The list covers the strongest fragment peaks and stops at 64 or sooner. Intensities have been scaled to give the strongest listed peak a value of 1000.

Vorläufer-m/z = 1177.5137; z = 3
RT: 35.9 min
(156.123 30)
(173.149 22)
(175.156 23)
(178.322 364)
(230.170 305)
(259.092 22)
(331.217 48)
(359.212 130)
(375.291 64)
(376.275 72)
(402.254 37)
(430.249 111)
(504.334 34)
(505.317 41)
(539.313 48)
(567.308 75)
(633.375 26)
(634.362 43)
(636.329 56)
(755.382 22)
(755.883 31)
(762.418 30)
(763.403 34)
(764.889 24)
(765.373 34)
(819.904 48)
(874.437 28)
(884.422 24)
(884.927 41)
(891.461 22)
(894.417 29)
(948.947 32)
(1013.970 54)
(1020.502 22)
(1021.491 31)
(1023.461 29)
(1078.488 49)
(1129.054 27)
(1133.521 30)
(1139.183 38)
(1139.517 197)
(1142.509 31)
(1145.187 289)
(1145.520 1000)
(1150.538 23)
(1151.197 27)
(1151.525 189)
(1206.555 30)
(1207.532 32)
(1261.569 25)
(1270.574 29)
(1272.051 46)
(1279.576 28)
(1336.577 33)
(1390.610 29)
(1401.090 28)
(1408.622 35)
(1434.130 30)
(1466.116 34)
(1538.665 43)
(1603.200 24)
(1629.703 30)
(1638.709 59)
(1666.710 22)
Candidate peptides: {"[+229.1629]-QAHS[+79.9663]EEEK[+229.1629]EEEEEEEEEEEEEK[+229.1629]": "90%"}
Elemental formula: C133[13C]12H224N30[15N]3O66P
Explained intensity: 18%
Backbone bonds with an ion: 10 of 21
Protein: Histidine rich calcium binding protein (Hrc, G5E8J6)
Protein's organism: Mus musculus
Order taken from the database: Q1-E6, E7-E11
Fragment matches: 230.170 (cleaved tag), 376.275 (y1), 505.317 (y2), 634.362 (y3), 763.403 (y4), 874.437 (y5-H2O), 1021.491 (y6), 1133.521 (y7-NH3), 1150.538 (y7), 1206.555 (b16-H3PO4++), 1261.569 (y8-H2O), 1270.574 (y16++), 1279.576 (y8), 1390.610 (y9-H2O), 1408.622 (y9), 1434.130 (y19-H3PO4++), 1666.710 (y11)

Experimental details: Species sampled: Mus musculus. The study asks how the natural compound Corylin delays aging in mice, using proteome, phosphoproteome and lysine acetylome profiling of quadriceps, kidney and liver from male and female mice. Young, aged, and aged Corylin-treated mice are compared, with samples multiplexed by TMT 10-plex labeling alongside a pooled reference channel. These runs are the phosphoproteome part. Sample conditions: strain: C57BL/6J; material: quadriceps muscle; extract: TiO2 phosphopeptide enrichment (acetyl-lysine flow-through); sex: female; mixed groups: young, aged, aged + Corylin, pooled reference. Digestion: trypsin. Instrument | Orbitrap Fusion Lumos.